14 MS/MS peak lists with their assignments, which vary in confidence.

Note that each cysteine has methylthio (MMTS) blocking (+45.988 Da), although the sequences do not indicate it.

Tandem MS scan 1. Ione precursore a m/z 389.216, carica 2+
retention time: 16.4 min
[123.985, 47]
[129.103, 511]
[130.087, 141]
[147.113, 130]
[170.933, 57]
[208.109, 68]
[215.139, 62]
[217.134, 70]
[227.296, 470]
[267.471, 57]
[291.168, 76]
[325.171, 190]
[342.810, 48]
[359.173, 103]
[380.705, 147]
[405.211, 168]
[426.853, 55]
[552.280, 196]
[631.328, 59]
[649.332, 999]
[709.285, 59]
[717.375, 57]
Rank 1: KPFNSGK (secure)
Explained intensity: 72%
Bonds covered: 5 of 6
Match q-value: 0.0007
Residues whose order the peaks leave open: S5-G6
Peaks accounted for:
649.332 → y6
129.103 → y1-H2O
552.280 → y5
325.171 → y6 2+
405.211 → y4
380.705 → p-NH3 2+
130.087 → y1-NH3
147.113 → y1
359.173 → int PFN
291.168 → y3
631.328 → b6

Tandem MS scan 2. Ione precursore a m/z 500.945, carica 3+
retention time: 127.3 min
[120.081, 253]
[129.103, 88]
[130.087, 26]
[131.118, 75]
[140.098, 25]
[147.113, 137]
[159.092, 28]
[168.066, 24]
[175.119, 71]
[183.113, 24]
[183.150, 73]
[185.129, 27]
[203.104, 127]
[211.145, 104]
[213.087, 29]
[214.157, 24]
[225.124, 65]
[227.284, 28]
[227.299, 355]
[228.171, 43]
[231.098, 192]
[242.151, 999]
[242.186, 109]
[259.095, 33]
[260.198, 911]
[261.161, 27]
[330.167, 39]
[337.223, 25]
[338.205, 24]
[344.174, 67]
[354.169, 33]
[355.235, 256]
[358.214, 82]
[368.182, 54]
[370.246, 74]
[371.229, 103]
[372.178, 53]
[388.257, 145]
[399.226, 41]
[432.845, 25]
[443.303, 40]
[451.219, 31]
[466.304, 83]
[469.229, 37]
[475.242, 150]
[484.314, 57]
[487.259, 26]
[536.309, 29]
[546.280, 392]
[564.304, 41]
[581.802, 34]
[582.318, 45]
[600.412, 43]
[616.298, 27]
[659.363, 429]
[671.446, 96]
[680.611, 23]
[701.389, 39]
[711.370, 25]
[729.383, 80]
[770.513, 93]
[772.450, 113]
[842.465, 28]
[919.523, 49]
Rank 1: EELPLFILANWR (secure)
Explained intensity: 33%
Bonds covered: 9 of 11
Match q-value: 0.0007
Residues whose order the peaks leave open: N10-W11
Peaks accounted for:
659.363 → y5
546.280 → y4
120.081 → Imm-F
231.098 → a2
475.242 → y3
772.450 → y6
358.214 → int PLF
729.383 → b6
175.119 → y1
344.174 → y2-NH3
372.178 → b3
919.523 → y7
582.318 → b5
564.304 → b5-H2O
701.389 → a6
469.229 → b4
259.095 → b2
354.169 → b3-H2O
451.219 → b4-H2O
842.465 → b7
159.092 → Imm-W
711.370 → b6-H2O

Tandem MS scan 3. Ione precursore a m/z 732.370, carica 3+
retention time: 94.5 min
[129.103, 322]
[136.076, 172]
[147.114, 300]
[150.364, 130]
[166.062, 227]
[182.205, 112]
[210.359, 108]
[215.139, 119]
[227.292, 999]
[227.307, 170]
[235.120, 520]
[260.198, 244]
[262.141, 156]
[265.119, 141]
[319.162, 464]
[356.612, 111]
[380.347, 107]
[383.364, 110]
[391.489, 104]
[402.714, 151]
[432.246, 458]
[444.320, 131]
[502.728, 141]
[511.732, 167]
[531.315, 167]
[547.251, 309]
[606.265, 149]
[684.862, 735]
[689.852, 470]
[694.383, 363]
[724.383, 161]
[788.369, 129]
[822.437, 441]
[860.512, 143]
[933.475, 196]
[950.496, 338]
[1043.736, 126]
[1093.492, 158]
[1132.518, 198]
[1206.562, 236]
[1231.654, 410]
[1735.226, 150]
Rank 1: EKIEGLMDSELQQYVIGDK (secure)
Explained intensity: 35%
Bonds covered: 9 of 18
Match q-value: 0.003
Residues whose order the peaks leave open: E1-E10
Peaks accounted for:
319.162 → y3
432.246 → y4
822.437 → y7
694.383 → y6
950.496 → y8
129.103 → y1-H2O
147.114 → y1
1132.518 → b10
933.475 → y8-NH3
136.076 → Imm-Y
531.315 → y5
262.141 → y2
402.714 → y7-H2O 2+

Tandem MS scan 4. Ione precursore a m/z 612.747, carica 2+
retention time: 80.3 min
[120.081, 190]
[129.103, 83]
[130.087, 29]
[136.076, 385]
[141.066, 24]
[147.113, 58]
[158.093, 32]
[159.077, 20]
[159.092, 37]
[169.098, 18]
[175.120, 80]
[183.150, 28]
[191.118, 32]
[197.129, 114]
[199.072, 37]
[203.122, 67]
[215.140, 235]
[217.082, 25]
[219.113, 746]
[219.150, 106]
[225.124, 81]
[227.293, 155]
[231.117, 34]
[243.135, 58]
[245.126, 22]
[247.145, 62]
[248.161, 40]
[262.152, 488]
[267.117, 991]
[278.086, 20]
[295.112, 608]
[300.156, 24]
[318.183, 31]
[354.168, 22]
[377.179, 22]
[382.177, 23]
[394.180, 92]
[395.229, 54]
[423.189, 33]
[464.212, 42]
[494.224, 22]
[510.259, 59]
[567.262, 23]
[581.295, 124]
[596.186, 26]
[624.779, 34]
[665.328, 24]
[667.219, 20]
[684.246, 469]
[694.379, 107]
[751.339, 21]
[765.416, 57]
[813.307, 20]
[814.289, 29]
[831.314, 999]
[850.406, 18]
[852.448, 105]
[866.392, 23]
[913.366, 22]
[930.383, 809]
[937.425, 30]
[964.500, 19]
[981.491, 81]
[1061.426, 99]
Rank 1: YMVFACSDSR (secure)
Explained intensity: 77%
Bonds covered: 8 of 9
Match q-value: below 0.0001
Residues whose order the peaks leave open: A5-C6
Peaks accounted for:
831.314 → y7
267.117 → a2
930.383 → y8
219.113 → int FA
295.112 → b2
262.152 → y2
684.246 → y6
136.076 → Imm-Y
120.081 → Imm-F
219.150 → int VF-CO
1061.426 → y9
394.180 → b3
175.120 → y1
203.122 → int MV-CO
247.145 → int VF
464.212 → y4
231.117 → int MV
158.093 → y1-NH3
191.118 → int FA-CO
318.183 → int VFA
814.289 → y7-NH3
596.186 → y5-NH3
377.179 → y3
245.126 → y2-NH3
667.219 → y6-NH3
813.307 → y7-H2O

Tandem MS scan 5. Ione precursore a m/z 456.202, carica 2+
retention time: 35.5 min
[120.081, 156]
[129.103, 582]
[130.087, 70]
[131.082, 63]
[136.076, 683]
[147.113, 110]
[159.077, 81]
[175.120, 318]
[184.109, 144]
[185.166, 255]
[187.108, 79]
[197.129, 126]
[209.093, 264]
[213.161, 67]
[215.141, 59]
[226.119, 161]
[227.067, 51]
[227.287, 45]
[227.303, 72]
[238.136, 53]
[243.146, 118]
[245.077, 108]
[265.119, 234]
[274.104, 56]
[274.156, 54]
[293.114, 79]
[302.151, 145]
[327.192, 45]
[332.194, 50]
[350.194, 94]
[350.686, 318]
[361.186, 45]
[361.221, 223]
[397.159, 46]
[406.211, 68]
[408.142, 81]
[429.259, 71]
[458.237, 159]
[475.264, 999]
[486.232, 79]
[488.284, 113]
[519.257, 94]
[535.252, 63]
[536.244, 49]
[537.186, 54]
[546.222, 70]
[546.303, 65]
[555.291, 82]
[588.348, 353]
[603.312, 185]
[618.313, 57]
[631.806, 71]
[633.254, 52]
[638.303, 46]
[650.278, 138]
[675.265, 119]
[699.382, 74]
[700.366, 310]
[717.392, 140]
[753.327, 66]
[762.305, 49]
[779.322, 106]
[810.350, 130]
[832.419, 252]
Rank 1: TGDIQTCK (probable)
Explained intensity: 14%
Bonds covered: 5 of 7
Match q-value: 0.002
Residues whose order the peaks leave open: I4-Q5, T6-C7
Peaks accounted for:
129.103 → y1-H2O
810.350 → y7
147.113 → y1
159.077 → b2
130.087 → y1-NH3
753.327 → y6
131.082 → a2
274.104 → b3
397.159 → y3
638.303 → y5

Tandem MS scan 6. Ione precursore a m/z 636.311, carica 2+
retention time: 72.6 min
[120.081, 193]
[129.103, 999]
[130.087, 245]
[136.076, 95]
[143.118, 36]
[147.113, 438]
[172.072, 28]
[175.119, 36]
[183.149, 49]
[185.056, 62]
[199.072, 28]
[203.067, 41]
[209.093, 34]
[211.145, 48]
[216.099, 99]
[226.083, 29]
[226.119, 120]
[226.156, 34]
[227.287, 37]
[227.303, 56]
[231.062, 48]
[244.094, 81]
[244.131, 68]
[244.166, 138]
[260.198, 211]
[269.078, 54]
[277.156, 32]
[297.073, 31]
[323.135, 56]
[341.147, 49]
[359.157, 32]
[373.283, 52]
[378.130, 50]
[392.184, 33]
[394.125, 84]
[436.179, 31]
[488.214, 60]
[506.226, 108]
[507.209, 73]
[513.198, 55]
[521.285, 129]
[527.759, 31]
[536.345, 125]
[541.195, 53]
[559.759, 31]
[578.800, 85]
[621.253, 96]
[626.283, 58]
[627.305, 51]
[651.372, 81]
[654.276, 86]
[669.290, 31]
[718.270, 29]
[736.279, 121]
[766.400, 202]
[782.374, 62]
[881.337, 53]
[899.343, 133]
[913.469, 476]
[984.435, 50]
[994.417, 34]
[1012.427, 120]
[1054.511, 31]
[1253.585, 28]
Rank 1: DDKFDDYLIK (secure)
Explained intensity: 76%
Bonds covered: 9 of 9
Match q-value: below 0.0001
Residues whose order the peaks leave open: none
Peaks accounted for:
129.103 → y1-H2O
913.469 → y7
147.113 → y1
130.087 → y1-NH3
260.198 → y2
766.400 → y6
120.081 → Imm-F
899.343 → b7
521.285 → y8 2+
536.345 → y4
736.279 → b6
1012.427 → b8
506.226 → b4
621.253 → b5
136.076 → Imm-Y
578.800 → y9 2+
394.125 → int DDY
651.372 → y5
507.209 → int DDYL
244.131 → int DK
488.214 → b4-H2O
881.337 → b7-H2O
541.195 → int FDDY
373.283 → y3
627.305 → p-H2O 2+
984.435 → a8
378.130 → int FDD
341.147 → b3-H2O
231.062 → b2
203.067 → a2
994.417 → b8-H2O
392.184 → int DYL
277.156 → int YL
359.157 → b3
718.270 → b6-H2O

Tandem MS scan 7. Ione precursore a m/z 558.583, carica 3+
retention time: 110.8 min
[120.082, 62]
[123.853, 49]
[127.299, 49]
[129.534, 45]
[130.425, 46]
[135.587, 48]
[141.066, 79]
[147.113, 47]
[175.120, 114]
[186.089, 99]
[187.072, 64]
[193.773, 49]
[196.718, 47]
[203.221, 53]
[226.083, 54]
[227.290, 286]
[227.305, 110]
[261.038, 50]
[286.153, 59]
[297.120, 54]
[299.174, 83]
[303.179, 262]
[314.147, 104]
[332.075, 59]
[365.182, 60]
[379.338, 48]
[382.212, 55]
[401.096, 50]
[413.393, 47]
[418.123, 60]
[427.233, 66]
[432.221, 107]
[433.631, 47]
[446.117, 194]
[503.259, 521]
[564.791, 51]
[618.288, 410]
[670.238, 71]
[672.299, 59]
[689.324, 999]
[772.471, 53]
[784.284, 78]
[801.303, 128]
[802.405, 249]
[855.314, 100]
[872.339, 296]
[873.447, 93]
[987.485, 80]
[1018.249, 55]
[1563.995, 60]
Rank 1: (pyro)-QCANLQNAIADAEQR (secure)
Explained intensity: 73%
Bonds covered: 12 of 14
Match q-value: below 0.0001
Organism: Homo sapiens
Residues whose order the peaks leave open: Q1-C2, L5-Q6
Peaks accounted for:
689.324 → y6
503.259 → y4
618.288 → y5
872.339 → b8
303.179 → y2
802.405 → y7
446.117 → b4
801.303 → b7
175.120 → y1
432.221 → y3
314.147 → int QNA
855.314 → b8-NH3
186.089 → int AN
873.447 → y8
299.174 → int ANL
987.485 → y9
784.284 → b7-NH3
670.238 → b6-NH3
427.233 → int ANLQ
187.072 → int AD
418.123 → a4
332.075 → b3
286.153 → y2-NH3
672.299 → y6-NH3
261.038 → b2

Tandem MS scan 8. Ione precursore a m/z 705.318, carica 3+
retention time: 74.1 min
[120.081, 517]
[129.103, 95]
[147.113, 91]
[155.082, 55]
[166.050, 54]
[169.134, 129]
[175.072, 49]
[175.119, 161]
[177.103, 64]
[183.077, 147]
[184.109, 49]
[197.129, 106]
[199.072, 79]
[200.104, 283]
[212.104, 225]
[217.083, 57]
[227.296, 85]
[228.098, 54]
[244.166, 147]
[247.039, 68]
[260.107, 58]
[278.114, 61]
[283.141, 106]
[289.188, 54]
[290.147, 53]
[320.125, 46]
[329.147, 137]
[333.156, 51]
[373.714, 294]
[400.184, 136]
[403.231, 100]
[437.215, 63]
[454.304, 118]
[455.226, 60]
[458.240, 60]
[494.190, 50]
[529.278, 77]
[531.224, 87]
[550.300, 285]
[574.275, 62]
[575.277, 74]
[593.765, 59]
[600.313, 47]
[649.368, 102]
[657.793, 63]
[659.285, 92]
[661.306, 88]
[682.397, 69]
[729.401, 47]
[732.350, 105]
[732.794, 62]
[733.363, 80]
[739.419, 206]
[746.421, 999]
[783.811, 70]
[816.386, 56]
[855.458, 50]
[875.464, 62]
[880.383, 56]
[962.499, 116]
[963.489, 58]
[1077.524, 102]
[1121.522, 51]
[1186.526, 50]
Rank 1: AQEAMQSSGFDSEPVFNAAK (secure)
Explained intensity: 62%
Bonds covered: 14 of 19
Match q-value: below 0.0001
Residues whose order the peaks leave open: A1-Q2, S7-F10
Peaks accounted for:
746.421 → y7
120.081 → Imm-F
373.714 → y7 2+
550.300 → y5
200.104 → b2
183.077 → b2-NH3
329.147 → b3
400.184 → b4
169.134 → int PV-CO
962.499 → y9
197.129 → int PV
1077.524 → y10
649.368 → y6
403.231 → y4
129.103 → y1-H2O
659.285 → b6
147.113 → y1
531.224 → b5
199.072 → int SE-H2O
529.278 → int PVFNA
875.464 → y8
458.240 → int PVFN
260.107 → int MQ
217.083 → int SE
289.188 → y3
333.156 → int FNA
175.072 → int SS
600.313 → int PVFNAA
729.401 → y7-NH3
320.125 → int GFD

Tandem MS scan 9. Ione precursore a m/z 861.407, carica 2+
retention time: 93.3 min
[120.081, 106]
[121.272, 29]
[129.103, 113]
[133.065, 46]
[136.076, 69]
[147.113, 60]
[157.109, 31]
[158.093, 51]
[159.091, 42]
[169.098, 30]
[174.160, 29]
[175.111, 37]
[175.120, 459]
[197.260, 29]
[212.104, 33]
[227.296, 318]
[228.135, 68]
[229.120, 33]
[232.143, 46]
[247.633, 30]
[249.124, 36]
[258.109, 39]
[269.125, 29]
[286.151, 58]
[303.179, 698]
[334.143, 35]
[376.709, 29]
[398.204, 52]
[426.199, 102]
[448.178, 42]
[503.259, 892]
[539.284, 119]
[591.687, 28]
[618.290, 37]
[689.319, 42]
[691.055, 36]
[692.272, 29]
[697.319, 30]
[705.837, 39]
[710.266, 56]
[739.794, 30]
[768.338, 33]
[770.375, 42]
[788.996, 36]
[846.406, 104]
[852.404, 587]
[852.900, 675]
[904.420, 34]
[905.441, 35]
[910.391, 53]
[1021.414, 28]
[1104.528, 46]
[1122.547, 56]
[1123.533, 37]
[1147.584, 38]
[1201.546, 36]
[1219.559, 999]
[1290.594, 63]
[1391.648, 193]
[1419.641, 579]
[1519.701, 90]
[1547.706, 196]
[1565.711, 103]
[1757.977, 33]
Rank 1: not identified

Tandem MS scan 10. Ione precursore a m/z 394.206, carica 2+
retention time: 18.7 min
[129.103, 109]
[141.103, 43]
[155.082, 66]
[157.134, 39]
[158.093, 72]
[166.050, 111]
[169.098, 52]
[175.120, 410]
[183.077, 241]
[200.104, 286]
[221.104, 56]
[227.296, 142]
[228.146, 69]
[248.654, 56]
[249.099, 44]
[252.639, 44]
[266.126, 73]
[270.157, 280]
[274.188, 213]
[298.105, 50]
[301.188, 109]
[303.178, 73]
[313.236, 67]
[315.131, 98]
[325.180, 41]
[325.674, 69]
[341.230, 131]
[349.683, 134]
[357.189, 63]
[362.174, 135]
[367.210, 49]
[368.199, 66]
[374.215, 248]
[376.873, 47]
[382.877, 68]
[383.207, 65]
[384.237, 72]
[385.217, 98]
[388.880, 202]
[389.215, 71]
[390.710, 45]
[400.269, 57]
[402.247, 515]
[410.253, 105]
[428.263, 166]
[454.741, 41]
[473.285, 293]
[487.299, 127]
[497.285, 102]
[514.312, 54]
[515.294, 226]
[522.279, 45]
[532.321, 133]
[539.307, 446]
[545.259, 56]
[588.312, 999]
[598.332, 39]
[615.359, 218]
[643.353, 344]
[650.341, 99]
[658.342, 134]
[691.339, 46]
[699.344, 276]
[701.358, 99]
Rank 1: AQDAQVR (secure)
Explained intensity: 42%
Bonds covered: 5 of 6
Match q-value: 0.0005
Residues whose order the peaks leave open: A1-Q2
Peaks accounted for:
588.312 → y5
402.247 → y3
175.120 → y1
473.285 → y4
200.104 → b2
699.344 → y6-NH3
183.077 → b2-NH3
274.188 → y2
349.683 → y6-H2O 2+
385.217 → y3-NH3
315.131 → b3
384.237 → y3-H2O
158.093 → y1-NH3
298.105 → b3-NH3

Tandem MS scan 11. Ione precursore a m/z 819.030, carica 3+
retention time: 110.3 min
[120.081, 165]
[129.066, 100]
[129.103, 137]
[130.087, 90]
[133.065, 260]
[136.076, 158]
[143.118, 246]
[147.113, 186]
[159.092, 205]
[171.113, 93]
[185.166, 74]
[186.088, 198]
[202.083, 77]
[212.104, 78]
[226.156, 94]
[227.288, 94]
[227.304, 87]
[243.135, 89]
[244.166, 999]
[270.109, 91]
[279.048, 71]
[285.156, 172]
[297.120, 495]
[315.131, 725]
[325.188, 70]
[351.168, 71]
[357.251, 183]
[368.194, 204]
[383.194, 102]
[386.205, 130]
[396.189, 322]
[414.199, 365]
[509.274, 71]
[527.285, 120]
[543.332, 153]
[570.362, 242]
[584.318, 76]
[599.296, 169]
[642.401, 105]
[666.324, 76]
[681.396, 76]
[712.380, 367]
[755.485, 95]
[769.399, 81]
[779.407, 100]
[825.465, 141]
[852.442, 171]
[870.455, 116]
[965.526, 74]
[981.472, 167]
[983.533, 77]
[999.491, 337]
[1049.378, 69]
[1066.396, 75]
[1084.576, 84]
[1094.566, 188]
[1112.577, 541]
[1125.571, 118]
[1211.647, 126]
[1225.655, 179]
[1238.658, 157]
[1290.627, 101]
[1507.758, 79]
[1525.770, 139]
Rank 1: GINSCSGTGNEVECEQLVWIPK (probable)
Explained intensity: 27%
Bonds covered: 10 of 21
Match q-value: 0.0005
Residues whose order the peaks leave open: G1-I2, S4-E11, E13-Q16
Peaks accounted for:
244.166 → y2
143.118 → a2
159.092 → Imm-W
147.113 → y1
357.251 → y3
285.156 → b3
543.332 → y4
129.103 → y1-H2O
642.401 → y5
1290.627 → y10
755.485 → y6
226.156 → y2-H2O
171.113 → b2
130.087 → y1-NH3
1066.396 → b11
1049.378 → b11-NH3

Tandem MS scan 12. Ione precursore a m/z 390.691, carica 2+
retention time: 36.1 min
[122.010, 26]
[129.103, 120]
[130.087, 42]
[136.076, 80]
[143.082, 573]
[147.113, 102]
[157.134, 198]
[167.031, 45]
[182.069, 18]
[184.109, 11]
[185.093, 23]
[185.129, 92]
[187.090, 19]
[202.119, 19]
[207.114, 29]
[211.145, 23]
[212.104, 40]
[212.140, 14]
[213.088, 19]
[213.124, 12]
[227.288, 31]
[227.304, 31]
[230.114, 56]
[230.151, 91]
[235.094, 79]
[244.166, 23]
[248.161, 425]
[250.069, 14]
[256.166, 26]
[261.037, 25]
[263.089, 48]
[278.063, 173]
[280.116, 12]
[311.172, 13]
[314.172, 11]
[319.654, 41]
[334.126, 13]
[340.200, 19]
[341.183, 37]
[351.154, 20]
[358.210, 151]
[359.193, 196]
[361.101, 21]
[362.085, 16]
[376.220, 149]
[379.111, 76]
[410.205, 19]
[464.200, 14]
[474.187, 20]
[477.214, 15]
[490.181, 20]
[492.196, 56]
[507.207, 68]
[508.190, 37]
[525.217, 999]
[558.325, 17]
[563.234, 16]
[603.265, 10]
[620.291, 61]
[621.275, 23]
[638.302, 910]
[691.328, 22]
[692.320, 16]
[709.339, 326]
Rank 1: AALCQTK (secure)
Explained intensity: 88%
Bonds covered: 6 of 6
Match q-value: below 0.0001
Residues whose order the peaks leave open: none
Peaks accounted for:
525.217 → y4
638.302 → y5
143.082 → b2
248.161 → y2
709.339 → y6
157.134 → int AL-CO
359.193 → y3-NH3
278.063 → int CQ
358.210 → y3-H2O
376.220 → y3
129.103 → y1-H2O
147.113 → y1
185.129 → int AL
230.151 → y2-H2O
235.094 → int LC-CO
379.111 → int CQT
507.207 → y4-H2O
620.291 → y5-H2O
492.196 → int LCQT
230.114 → int QT
263.089 → int LC
130.087 → y1-NH3
319.654 → y5 2+
212.104 → int QT-H2O
508.190 → y4-NH3
256.166 → b3
621.275 → y5-NH3
691.328 → y6-H2O
361.101 → int CQT-H2O
202.119 → int QT-CO
250.069 → int CQ-CO
334.126 → int ALC

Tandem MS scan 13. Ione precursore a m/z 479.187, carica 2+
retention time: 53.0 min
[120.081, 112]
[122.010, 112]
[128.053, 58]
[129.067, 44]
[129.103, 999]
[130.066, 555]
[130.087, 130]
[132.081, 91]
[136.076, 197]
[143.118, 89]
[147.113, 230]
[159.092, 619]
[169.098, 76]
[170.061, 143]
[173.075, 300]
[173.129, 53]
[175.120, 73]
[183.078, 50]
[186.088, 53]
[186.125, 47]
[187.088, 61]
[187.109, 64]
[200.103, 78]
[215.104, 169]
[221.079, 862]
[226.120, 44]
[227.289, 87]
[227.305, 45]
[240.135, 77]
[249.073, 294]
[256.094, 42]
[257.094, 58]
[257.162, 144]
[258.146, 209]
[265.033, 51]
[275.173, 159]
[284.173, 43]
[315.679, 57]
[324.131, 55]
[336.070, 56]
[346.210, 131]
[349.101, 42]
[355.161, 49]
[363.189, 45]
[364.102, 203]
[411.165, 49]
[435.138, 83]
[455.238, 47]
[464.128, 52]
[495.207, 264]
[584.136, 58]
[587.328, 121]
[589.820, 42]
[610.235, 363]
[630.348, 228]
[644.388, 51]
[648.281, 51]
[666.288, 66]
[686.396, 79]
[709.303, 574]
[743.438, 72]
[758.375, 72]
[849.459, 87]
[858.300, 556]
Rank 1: VCVDCAQK (secure)
Explained intensity: 53%
Bonds covered: 7 of 7
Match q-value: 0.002
Residues whose order the peaks leave open: none
Peaks accounted for:
129.103 → y1-H2O
221.079 → a2
709.303 → y6
858.300 → y7
610.235 → y5
249.073 → b2
495.207 → y4
147.113 → y1
258.146 → y2-NH3
364.102 → int CVD
275.173 → y2
257.162 → y2-H2O
346.210 → y3
130.087 → y1-NH3
435.138 → int VDCA
336.070 → int DCA
464.128 → int DCAQ
349.101 → int CAQ

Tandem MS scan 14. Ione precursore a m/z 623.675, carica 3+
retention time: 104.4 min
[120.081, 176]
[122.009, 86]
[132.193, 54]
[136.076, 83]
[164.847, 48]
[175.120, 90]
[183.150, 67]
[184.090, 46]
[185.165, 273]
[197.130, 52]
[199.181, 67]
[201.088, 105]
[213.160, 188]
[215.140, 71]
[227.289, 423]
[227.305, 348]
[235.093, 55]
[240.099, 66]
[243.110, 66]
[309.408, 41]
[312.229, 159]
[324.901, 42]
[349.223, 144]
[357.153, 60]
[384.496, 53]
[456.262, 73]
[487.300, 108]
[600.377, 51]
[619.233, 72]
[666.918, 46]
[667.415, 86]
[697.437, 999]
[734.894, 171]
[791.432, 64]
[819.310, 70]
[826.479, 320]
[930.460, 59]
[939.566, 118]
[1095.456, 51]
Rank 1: LVVINQNCIEPLQALR (secure)
Explained intensity: 52%
Bonds covered: 8 of 15
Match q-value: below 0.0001
Residues whose order the peaks leave open: L1-V2, I4-Q6, N7-C8, P11-L12, Q13-L15
Peaks accounted for:
697.437 → y6
826.479 → y7
185.165 → a2
213.160 → b2
312.229 → b3
349.223 → y6 2+
939.566 → y8
487.300 → y4
175.120 → y1
667.415 → b6
243.110 → int NQ
357.153 → int NQN
930.460 → b8

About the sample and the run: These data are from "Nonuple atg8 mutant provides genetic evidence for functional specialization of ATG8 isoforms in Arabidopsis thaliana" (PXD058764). Biological source: Arabidopsis thaliana. Conditions of this sample: strain: Col-0; material: seedlings, 7-day-old; extract: streptavidin pull-down of biotinylated proteins, on-bead trypsin digest. Protease for the digest: trypsin. Which instrument and fragmentation? Orbitrap Exploris 480 and HCD.